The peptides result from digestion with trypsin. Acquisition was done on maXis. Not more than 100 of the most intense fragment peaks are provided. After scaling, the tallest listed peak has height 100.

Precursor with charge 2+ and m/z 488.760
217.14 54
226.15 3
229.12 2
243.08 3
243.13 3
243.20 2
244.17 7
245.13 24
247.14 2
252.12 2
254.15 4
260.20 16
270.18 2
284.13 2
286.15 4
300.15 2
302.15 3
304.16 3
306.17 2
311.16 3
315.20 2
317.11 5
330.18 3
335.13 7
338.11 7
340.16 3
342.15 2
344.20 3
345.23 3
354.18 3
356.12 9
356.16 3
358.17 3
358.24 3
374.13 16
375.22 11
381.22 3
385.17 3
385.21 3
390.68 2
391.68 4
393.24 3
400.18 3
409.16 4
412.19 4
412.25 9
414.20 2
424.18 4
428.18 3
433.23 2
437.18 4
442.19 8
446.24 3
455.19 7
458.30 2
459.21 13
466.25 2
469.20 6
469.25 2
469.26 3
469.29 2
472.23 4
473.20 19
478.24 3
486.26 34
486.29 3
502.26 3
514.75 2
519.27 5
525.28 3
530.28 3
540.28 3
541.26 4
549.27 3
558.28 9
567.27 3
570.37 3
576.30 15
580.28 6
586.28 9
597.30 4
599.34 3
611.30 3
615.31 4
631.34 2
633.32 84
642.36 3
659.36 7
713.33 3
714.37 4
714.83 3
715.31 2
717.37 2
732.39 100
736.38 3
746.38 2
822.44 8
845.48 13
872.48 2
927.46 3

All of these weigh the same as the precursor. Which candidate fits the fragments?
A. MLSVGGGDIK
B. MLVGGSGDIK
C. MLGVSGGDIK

B fits best. b and y ions matched to peaks: 5 for A, 9 for B and 7 for C.

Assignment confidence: 0.99
Fragment annotation: a2 = 217.14; internal DI = 229.12; b2 = 245.13; y2 = 260.20; internal LVG = 270.18; internal GSGD = 317.11; b3 = 344.20; y3 = 375.22; y5 = 519.27; y6-H2O = 558.28; y6 = 576.30; y7-H2O = 615.31; y7 = 633.32; y8-H2O = 714.37; y8 = 732.39; y9 = 845.48